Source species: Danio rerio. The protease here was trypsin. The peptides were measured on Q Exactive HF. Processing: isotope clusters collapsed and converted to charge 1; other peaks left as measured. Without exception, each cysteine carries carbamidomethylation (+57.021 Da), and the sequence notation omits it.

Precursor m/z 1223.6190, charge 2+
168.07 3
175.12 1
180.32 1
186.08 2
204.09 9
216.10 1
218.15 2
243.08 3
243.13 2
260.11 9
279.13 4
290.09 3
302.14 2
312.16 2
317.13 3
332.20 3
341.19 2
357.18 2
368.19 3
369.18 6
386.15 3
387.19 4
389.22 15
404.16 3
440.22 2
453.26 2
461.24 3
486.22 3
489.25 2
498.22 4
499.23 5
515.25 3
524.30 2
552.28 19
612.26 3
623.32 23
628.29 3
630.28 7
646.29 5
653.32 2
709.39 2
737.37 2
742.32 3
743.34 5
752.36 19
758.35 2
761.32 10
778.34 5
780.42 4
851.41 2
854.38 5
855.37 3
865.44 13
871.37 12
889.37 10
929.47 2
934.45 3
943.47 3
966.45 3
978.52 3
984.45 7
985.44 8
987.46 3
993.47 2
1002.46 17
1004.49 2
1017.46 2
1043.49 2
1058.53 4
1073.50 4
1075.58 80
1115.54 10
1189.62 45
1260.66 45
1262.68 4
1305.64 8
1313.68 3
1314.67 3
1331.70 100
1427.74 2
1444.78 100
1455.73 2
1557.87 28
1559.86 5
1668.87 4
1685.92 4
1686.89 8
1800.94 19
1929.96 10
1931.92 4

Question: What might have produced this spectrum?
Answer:
1) MQGSLEDQIIAANPLLEAYGNAK [firm, 99%]

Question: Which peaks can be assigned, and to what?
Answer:
mz,ion
218.15,y2+
243.08,b2-NH3+
243.13,int LE
260.11,b2+
317.13,b3+
332.20,y3+
357.18,int DQI
386.15,b4-H2O+
389.22,y4+
404.16,b4+
486.22,int LEDQ
499.23,b5-H2O+
524.30,int PLLEA
552.28,y5+
623.32,y6+
646.29,b6+
752.36,y7+
761.32,b7+
865.44,y8+
871.37,b8-H2O+
889.37,b8+
978.52,y9+
984.45,b9-H2O+
985.44,b9-NH3+
1002.46,b9+
1075.58,y10+
1115.54,b10+
1189.62,y11+
1260.66,y12+
1313.68,y13-H2O+
1314.67,y13-NH3+
1331.70,y13+
1427.74,y14-NH3+
1444.78,y14+
1557.87,y15+
1668.87,y16-NH3+
1685.92,y16+
1800.94,y17+
1929.96,y18+